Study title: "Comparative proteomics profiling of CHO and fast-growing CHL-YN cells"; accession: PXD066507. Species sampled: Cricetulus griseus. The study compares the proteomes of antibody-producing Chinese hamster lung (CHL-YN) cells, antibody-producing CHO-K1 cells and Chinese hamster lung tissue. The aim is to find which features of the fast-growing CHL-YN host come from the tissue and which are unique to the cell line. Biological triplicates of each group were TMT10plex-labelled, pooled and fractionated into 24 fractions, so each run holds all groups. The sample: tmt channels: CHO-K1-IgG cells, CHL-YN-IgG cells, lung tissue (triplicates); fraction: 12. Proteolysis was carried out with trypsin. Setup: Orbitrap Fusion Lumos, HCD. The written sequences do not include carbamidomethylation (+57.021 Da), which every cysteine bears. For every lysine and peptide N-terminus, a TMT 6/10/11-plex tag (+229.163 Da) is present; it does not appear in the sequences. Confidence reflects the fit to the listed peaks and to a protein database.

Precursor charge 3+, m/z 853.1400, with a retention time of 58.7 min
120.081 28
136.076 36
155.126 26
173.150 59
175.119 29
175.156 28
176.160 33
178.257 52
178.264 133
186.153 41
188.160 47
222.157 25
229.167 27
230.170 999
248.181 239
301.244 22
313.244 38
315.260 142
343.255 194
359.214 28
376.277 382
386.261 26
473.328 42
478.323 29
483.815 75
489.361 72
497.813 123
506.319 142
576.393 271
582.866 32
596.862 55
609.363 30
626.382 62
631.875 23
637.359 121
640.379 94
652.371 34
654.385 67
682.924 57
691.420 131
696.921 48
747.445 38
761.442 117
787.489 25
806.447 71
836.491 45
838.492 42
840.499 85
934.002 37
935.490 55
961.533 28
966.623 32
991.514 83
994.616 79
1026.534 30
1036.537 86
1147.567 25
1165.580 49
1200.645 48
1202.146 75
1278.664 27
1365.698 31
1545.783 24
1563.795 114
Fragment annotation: immonium Y at 136.076; intact tag at 230.170; a(1) at 315.260; b(1) at 343.255; y(1) at 376.277; a(2) at 478.323; y(2) at 489.361; b(4)²⁺ at 497.813; b(2) at 506.319; y(3) at 576.393; b(6)²⁺ at 596.862; a(3) at 609.363; b(3) at 637.359; b(7)²⁺ at 640.379; internal YMK at 652.371; y(4) at 691.420; b(8)²⁺ at 696.921; b(9)²⁺ at 761.442; y(5) at 806.447; b(12)²⁺ at 934.002; y(6) at 935.490; a(4) at 966.623; b(13)²⁺ at 991.514; b(4) at 994.616; y(7) at 1036.537; y(8)-H2O at 1147.567; y(8) at 1165.580; y(9) at 1278.664; y(10) at 1365.698; y(12)-H2O at 1545.783; y(12) at 1563.795
Interpretation: LYMKPTSLETEDDSIK [99%]
PTMs: only the fixed ones; Theoretical neutral mass: 2556.3965 Da; Precursor error: +0.6 ppm; Matched intensity: 69%; Bond coverage: 14 of 15; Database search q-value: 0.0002; Protein: Elongator complex protein 2 (Elp2, A0A8C2LN87); Taxon: Cricetulus griseus; Precursor neutral mass: 2556.398 Da